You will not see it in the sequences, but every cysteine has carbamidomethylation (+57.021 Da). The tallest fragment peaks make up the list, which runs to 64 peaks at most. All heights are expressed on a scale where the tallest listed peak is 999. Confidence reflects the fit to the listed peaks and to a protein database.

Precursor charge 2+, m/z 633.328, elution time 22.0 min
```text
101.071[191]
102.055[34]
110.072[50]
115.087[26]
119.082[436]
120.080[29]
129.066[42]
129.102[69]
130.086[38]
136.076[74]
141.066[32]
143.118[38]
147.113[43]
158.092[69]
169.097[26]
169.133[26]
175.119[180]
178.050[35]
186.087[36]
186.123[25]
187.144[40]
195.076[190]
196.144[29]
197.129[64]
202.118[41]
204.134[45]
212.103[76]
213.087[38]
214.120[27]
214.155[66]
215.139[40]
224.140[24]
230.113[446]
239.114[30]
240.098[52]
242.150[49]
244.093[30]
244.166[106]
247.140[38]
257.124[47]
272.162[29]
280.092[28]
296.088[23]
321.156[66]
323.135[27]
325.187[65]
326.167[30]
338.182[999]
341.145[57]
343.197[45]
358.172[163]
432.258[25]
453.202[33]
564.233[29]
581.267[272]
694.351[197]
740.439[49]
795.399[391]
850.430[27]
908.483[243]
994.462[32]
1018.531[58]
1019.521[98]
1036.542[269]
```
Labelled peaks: 101.071: immonium Q | 129.066: internal-GA | 136.076: immonium Y | 158.092: y1-NH3 | 175.119: y1 | 187.144: internal-LT-CO | 197.129: internal-LT-H2O | 202.118: a2 | 212.103: b2-H2O | 213.087: b2-NH3 | 214.155: internal-QL-CO | 215.139: internal-LT | 230.113: b2 | 242.150: internal-QL | 244.093: internal-GAD | 257.124: internal-QQ | 272.162: internal-TLG | 321.156: y2-NH3 | 325.187: internal-QLT-H2O | 338.182: y2 | 341.145: b3-NH3 | 343.197: internal-QLT | 358.172: b3 | 581.267: y5 | 694.351: y6 | 795.399: y7 | 908.483: y8 | 1018.531: y9-H2O | 1019.521: y9-NH3 | 1036.542: y9
Leading candidate: TQQLTLGADYR
Posterior probability: 99%
Molecular formula: C54H88N16O19 | Cleavages seen: 7 of 10

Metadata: Species of origin: Methylomonas sp. Experimental condition: strain: DH-1; material: cells; medium: nitrate mineral salts medium with 20% methane. Digestion protease: trypsin. Recorded with HCD fragmentation (instrument: Q Exactive Plus).